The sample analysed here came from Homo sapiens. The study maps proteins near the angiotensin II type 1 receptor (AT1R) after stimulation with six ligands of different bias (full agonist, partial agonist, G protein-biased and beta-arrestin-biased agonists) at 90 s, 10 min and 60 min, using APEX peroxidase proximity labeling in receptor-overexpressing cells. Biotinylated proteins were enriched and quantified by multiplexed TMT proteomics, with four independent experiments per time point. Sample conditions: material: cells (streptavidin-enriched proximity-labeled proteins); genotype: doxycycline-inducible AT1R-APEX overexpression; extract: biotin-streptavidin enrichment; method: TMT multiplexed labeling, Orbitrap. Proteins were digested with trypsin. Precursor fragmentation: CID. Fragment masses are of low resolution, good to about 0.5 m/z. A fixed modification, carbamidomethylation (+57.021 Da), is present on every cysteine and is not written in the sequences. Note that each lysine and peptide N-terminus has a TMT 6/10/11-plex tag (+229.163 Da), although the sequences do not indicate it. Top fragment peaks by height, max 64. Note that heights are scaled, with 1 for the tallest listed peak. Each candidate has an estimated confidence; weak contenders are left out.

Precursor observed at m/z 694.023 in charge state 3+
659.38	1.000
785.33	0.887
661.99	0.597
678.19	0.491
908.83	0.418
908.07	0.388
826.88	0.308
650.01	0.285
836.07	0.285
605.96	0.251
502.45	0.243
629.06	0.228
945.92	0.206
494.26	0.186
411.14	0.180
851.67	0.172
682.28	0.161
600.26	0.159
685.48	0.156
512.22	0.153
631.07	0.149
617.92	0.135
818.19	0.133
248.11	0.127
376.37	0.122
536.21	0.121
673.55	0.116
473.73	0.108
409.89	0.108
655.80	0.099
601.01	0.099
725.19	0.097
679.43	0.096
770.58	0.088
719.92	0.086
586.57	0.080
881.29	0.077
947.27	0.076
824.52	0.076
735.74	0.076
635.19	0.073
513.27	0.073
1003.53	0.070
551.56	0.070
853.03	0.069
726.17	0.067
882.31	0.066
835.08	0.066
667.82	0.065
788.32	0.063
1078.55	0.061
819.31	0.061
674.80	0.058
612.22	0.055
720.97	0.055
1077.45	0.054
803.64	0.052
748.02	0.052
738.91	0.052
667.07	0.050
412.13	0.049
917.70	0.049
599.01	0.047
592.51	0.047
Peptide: YTPVQQGPVGVNVTYGGD (0.90)
Share of listed intensity explained: 38%
Cleavages seen: 11 of 17
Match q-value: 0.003
Species: Homo sapiens
Neutral mass: 2079.047 Da
Peptide ends: one end was not made by the enzyme
Stretches of unproven order: Y1-T2, P3-Q5, P8-V9, N12-V13, G17-D18
Peaks accounted for:
248.11 y3
411.14 y4
512.22 y5
725.19 y7
824.52 y8
881.29 y9
1077.45 y11
494.26 b2
409.89 b5++
473.73 b6++
1003.53 b7
502.45 b7++
600.26 b9++
629.06 b10++
678.19 b11++
785.33 b13++
945.92 b16++
908.07 b15-H2O++
412.13 y4 13C